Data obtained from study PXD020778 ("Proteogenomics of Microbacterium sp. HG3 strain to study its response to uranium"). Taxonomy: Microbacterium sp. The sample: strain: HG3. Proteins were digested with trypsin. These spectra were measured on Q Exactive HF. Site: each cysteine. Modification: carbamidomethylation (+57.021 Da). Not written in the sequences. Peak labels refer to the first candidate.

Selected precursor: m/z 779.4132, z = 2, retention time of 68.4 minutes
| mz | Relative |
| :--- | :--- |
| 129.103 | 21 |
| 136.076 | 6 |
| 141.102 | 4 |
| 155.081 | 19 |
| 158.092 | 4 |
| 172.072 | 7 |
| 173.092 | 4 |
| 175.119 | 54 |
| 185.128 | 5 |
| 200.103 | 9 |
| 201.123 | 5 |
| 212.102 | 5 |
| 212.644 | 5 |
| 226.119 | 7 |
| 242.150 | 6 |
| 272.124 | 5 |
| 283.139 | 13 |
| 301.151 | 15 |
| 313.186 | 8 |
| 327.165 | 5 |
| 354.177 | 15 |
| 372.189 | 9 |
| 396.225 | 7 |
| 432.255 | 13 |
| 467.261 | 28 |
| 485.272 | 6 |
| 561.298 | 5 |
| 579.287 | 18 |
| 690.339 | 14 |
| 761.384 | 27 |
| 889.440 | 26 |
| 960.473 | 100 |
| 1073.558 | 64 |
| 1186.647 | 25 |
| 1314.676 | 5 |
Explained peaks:
y1: 175.119
y4: 432.255
y5: 561.298
y6: 690.339
y7: 761.384
y8: 889.440
y9: 960.473
y10: 1073.558
y11: 1186.647
b2: 173.092
b4: 301.151
b5: 372.189
b6: 485.272
y1-NH3: 158.092
b2-H2O: 155.081
b3-H2O: 226.119
b4-H2O: 283.139
b5-H2O: 354.177
b6-H2O: 467.261
AL internal: 185.128
AQ internal: 200.103
VT internal: 201.123
GAL internal: 242.150
LAQ internal: 313.186
Match: ATAGALLAQAEEGVTR
Assignment confidence: near certain
Chemical formula: C65H112N20O24
Precursor error: -2.6 ppm
Share of listed intensity explained: 85%
Residues whose order the peaks leave open: A1-T2, A3-G4, G13-T15